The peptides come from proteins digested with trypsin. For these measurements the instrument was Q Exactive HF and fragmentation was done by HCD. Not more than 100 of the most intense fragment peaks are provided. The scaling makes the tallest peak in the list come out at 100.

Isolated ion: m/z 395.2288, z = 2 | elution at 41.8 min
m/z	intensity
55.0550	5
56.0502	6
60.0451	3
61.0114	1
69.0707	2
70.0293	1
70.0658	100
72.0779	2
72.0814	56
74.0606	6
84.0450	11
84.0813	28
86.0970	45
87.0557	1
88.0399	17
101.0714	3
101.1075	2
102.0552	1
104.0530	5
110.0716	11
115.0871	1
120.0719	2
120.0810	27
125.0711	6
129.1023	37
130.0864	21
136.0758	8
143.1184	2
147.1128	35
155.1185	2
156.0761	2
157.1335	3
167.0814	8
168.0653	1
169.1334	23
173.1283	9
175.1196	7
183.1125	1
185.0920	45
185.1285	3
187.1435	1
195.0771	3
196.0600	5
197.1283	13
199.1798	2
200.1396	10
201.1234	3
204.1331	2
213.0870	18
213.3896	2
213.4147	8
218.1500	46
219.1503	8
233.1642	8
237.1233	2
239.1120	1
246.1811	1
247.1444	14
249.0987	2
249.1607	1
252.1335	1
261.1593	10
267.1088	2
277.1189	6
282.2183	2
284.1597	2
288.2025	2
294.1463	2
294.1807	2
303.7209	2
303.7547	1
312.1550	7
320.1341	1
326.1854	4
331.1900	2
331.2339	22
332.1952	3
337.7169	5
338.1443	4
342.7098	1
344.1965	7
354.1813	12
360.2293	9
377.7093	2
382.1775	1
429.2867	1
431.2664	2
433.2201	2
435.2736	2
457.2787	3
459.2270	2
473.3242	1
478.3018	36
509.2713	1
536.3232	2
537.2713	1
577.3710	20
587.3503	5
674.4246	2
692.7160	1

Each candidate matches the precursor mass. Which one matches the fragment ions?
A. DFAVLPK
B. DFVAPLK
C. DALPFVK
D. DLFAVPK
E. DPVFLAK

DPVFLAK, candidate E. Ion types: b and y; matched: 3 for A, 3 for B, 4 for C, 3 for D and 10 for E.

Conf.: 99%
Peak annotations: {"70.07": "P immonium", "72.08": "V immonium", "84.08": "K-NH3 immonium", "86.10": "L/I immonium", "88.04": "a(1)", "101.11": "K immonium", "120.08": "F immonium", "129.10": "y(1)-H2O", "130.09": "y(1)-NH3", "147.11": "y(1)", "157.13": "int LA-CO", "169.13": "int PV-CO", "185.09": "a(2)", "185.13": "int LA", "195.08": "b(2)-H2O", "197.13": "int PV", "200.14": "y(2)-H2O", "201.12": "y(2)-NH3", "213.09": "b(2)", "218.15": "y(2)", "219.15": "int VF-CO", "233.16": "int FL-CO", "247.14": "int VF", "261.16": "int FL", "284.16": "a(3)", "294.15": "b(3)-H2O", "312.16": "b(3)", "331.23": "y(3)", "332.20": "int FLA", "337.72": "y(6)++", "344.20": "int PVF", "360.23": "int VFL", "431.27": "int VFLA", "457.28": "int PVFL", "459.23": "b(4)", "478.30": "y(4)", "577.37": "y(5)", "674.42": "y(6)"}